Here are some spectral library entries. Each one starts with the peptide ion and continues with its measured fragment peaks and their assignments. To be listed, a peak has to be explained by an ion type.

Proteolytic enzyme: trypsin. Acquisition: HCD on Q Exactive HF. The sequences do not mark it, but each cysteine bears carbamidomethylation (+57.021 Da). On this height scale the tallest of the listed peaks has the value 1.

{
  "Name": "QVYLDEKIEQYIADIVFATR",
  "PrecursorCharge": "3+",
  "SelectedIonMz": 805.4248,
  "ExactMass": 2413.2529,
  "peak_list": {"120.081": [0.13, "imm(F)"],"136.076": [1.00, "imm(Y)"],"175.120": [0.14, "y1"],"200.139": [0.65, "a2"],"210.124": [0.17, "b2-H2O"],"211.108": [0.04, "b2-NH3"],"228.134": [0.22, "b2"],"249.160": [0.08, "internal-YL-CO"],"258.109": [0.04, "internal-EQ"],"277.156": [0.05, "internal-YL"],"300.155": [0.05, "internal-IAD"],"347.202": [0.08, "y3"],"373.186": [0.05, "b3-H2O"],"391.197": [0.04, "b3"],"392.182": [0.05, "internal-YLD"],"486.256": [0.06, "b8-H2O++"],"494.274": [0.17, "y4"],"593.337": [0.18, "y5"],"601.304": [0.04, "b5-H2O"],"706.427": [0.19, "y6"],"821.449": [0.22, "y7"],"892.487": [0.43, "y8"],"972.505": [0.06, "b8-NH3"],"1005.575": [0.15, "y9"],"1168.642": [0.10, "y10"],"1296.709": [0.06, "y11"],"1425.749": [0.08, "y12"]}
}
Probability correct: 0.99

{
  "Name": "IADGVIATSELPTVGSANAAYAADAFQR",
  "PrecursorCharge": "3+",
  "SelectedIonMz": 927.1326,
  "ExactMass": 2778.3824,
  "peak_list": {"120.081": [0.27, "imm(F)"],"136.076": [0.32, "imm(Y)"],"171.113": [0.12, "internal-PT-CO"],"175.119": [0.33, "y1"],"181.097": [0.18, "internal-PT-H2O"],"185.128": [0.13, "b2"],"186.087": [0.15, "internal-AN"],"199.108": [0.14, "internal-PT"],"243.134": [0.14, "internal-EL"],"270.181": [0.12, "internal-GVI"],"272.125": [0.19, "internal-DGV"],"315.167": [0.12, "internal-VGSA"],"343.161": [0.31, "internal-ADGV"],"357.175": [0.14, "b4"],"428.253": [0.26, "a5"],"450.247": [0.13, "y3"],"456.246": [0.50, "b5"],"521.284": [0.57, "y4"],"569.333": [0.18, "b6"],"636.311": [0.30, "y5"],"640.373": [0.12, "b7"],"707.348": [0.48, "y6"],"778.385": [0.75, "y7"],"939.480": [0.18, "b10-H2O"],"941.448": [1.00, "y8"],"957.488": [0.20, "b10"],"1012.486": [0.85, "y9"],"1070.578": [0.27, "b11"],"1083.521": [0.31, "y10"],"1197.568": [0.43, "y11"],"1268.615": [0.13, "y12"],"1412.660": [0.33, "y14"]}
}
Probability correct: 0.99

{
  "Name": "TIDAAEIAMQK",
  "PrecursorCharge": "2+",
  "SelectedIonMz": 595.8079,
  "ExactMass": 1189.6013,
  "peak_list": {"129.102": [0.34, "y1-H2O"],"130.086": [0.07, "y1-NH3"],"147.113": [0.13, "y1"],"157.134": [0.13, "internal-IA-CO"],"185.129": [0.05, "internal-IA"],"187.144": [1.00, "a2"],"215.139": [0.19, "b2"],"258.145": [0.06, "y2-NH3"],"275.172": [0.05, "y2"],"330.167": [0.07, "b3"],"387.151": [0.06, "internal-DAAE"],"406.213": [0.09, "y3"],"477.251": [0.10, "y4"],"590.335": [0.05, "y5"],"790.414": [0.06, "y7"],"861.453": [0.05, "y8"],"976.478": [0.16, "y9"]}
}
Probability correct: 0.99

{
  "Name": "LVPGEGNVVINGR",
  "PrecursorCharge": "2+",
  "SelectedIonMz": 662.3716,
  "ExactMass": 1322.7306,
  "peak_list": {"127.086": [0.16, "internal-PG-CO"],"155.081": [0.59, "internal-PG"],"175.119": [0.42, "y1"],"185.165": [0.80, "a2"],"213.160": [0.21, "b2"],"284.125": [0.39, "internal-PGE"],"341.145": [0.15, "internal-PGEG"],"346.184": [0.27, "y3"],"455.189": [0.16, "internal-PGEGN"],"459.268": [0.49, "y4"],"554.257": [0.23, "internal-PGEGNV"],"556.297": [0.39, "y11++"],"558.337": [1.00, "y5"],"657.405": [0.37, "y6"],"771.448": [0.22, "y7"],"828.470": [0.58, "y8"],"957.512": [0.33, "y9"],"1014.533": [0.87, "y10"],"1111.585": [0.85, "y11"]}
}
Probability correct: 0.99

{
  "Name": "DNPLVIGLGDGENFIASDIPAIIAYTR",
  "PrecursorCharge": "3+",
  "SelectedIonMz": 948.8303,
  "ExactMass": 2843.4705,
  "peak_list": {"120.081": [0.34, "imm(F)"],"136.076": [0.05, "imm(Y)"],"141.102": [0.06, "internal-PA-CO"],"169.097": [0.12, "internal-PA"],"175.119": [0.09, "y1"],"183.149": [0.12, "internal-PL-CO"],"185.128": [0.04, "internal-IA"],"211.144": [0.12, "internal-PL"],"230.077": [0.19, "b2"],"276.167": [0.05, "y2"],"282.182": [0.09, "internal-IPA"],"299.137": [0.04, "a3"],"310.213": [0.12, "internal-PLV"],"327.130": [0.22, "b3"],"387.188": [0.04, "internal-IASD"],"412.220": [0.16, "a4"],"423.190": [0.06, "b4-NH3"],"439.231": [0.05, "y3"],"440.215": [0.44, "b4"],"510.267": [0.13, "y4"],"511.288": [0.05, "a5"],"522.257": [0.09, "b5-NH3"],"539.283": [0.32, "b5"],"623.353": [0.15, "y5"],"652.369": [0.08, "b6"],"709.387": [0.06, "b7"],"736.435": [0.08, "y6"],"807.478": [0.05, "y7"],"822.475": [0.05, "b8"],"904.528": [1.00, "y8"],"1017.610": [0.16, "y9"],"1132.637": [0.10, "y10"],"1219.671": [0.22, "y11"],"1290.704": [0.36, "y12"],"1403.789": [0.09, "y13"]}
}
Probability correct: 0.99